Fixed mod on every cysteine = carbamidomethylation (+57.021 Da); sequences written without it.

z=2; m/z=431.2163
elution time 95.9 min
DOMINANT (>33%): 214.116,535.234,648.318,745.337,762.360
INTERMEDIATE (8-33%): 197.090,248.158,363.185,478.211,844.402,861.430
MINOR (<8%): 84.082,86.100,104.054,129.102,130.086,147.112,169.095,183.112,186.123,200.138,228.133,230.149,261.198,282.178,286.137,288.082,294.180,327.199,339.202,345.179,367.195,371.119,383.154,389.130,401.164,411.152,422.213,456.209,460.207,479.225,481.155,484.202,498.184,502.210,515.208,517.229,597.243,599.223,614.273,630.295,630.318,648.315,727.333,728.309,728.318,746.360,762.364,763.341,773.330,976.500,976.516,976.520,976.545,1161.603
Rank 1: VNLGDDTK, probability 99%
Elemental formula: C35H60N10O15
Error: -6.9 ppm
Matched intensity: 73%
Precursor neutral mass: 860.418 Da
Order not fixed by the main ion series: none
Annotated peaks:
mz,ion
147.112,y1 +K
248.158,y2 +T
363.185,y3 +D
478.211,y4 +D
535.234,y5 +G
648.318,y6 +L
762.364,y7 +N
214.116,b2 +VN
327.199,b3 +L
614.273,b6 +GDD
129.102,y1-H2O
130.086,y1-NH3
230.149,y2-H2O
345.179,y3-H2O
460.207,y4-H2O
517.229,y5-H2O
630.295,y6-H2O
745.337,y7-NH3
197.090,b2-NH3
367.195,b4-NH3
597.243,b6-NH3
186.123,a2
422.213,precursor-H2O^2
861.430,precursor
200.138,int. NL-CO
228.133,int. NL
286.137,int. LGD
288.082,int. GDD
389.130,int. GDDT
401.164,int. LGDD

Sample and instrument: Experimental condition: organism: Helicobacter pylori. Proteins were proteolysed with trypsin.